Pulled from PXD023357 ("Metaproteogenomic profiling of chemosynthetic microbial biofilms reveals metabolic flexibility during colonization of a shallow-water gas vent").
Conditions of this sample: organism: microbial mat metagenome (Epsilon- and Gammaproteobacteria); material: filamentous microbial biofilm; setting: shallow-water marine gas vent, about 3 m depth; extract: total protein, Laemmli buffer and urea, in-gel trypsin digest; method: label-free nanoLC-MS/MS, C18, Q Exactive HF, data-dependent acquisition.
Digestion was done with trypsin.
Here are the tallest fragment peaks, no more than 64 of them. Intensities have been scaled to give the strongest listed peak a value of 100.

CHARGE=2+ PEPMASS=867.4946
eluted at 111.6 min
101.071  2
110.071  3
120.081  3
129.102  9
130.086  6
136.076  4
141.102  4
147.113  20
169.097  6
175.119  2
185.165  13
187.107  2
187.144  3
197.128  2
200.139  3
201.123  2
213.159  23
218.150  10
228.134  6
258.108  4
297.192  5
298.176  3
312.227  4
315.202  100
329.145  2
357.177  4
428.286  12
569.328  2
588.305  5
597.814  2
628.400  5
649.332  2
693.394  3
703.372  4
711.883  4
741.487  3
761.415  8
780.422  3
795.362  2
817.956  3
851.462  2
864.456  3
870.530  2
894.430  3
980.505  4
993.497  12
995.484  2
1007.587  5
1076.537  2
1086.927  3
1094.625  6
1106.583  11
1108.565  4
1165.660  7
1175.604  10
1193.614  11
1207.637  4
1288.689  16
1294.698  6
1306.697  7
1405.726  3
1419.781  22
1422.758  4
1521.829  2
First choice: not identified